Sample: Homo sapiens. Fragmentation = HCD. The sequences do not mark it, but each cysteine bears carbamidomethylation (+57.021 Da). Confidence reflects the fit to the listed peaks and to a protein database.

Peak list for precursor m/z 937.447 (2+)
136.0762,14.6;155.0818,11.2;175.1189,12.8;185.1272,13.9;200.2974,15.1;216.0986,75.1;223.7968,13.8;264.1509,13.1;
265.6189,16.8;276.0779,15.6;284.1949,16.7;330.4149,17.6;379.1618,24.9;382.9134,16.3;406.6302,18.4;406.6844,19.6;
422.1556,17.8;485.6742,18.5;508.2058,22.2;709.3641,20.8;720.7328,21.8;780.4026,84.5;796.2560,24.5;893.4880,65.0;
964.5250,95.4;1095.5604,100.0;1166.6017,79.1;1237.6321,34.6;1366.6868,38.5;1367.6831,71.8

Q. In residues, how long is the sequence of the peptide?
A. The peptide is 17 residues long.

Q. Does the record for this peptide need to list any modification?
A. No, none.

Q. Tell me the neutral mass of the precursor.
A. 1872.879 Da, the result of (m/z minus 1.00728) times 2.

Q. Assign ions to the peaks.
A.
175.1189,y1 +R
709.3641,y6
780.4026,y7 +A
893.4880,y8 +I
964.5250,y9 +A
1095.5604,y10 +M
1166.6017,y11 +A
1237.6321,y12 +A
1366.6868,y13 +E
216.0986,b2 +TN
379.1618,b3 +Y
508.2058,b4 +E
185.1272,AI internal
422.1556,YEE internal
136.0762,imm. Y

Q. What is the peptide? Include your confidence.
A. TNYEEAAMAIASLNGYR, probability 0.99

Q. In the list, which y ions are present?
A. y1, y6, y7, y8, y9, y10, y11, y12 and y13.

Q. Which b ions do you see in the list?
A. b2, b3 and b4.

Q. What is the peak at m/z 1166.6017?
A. m/z 1166.6017 represents y11, namely the last 11 residues (AMAIASLNGYR), charge 1+.

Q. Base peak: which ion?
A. Peak at m/z 1095.5604, assigned y10: the last 10 residues (MAIASLNGYR), charge 1+.